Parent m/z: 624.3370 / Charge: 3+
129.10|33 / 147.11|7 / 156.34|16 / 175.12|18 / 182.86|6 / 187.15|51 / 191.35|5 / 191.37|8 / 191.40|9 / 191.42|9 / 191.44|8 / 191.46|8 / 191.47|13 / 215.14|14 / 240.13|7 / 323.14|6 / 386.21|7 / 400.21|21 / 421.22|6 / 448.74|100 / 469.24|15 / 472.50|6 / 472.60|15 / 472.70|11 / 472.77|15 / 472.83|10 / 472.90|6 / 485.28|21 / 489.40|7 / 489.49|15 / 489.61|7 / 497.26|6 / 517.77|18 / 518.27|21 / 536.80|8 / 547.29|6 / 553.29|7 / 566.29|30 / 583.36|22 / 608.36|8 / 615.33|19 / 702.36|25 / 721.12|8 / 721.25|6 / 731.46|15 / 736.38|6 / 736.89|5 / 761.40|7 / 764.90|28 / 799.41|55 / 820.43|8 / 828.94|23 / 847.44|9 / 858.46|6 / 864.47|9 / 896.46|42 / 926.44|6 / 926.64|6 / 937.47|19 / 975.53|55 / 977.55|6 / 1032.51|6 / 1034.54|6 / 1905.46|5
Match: TLQGPAEKKPPSGSQAPR with a sodium ion in place of a proton (+21.982 Da); the site is not settled, good
From protein: Structure-specific endonuclease subunit SLX4 (SLX4, Q8IY92); Position in protein: 102-119; Protein's organism: Homo sapiens; Neutral mass: 1869.989 Da
Peak annotations: y9^2 448.74; y8 799.41; b9 975.53; a2 187.15; y9 896.46; b15^2 764.90; y7 702.36; y16^2 828.94; y8^2 400.21; y6 615.33; y1 175.12; b2 215.14; b8 847.44; b10^2 536.80; y16-NH3^2 820.43; y14^2 736.38

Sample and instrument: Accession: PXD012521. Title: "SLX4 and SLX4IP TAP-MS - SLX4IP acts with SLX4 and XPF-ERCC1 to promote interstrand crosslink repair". Sampled organism(s): Homo sapiens. Sample conditions: strain: HEK293T; material: cells; treatment: mitomycin C; dose: 100 ng/ml; time: 24 h; extract: tandem affinity purification (streptavidin and S-protein beads). Digestion protease: trypsin. Instrument and fragmentation method: Q Exactive, HCD.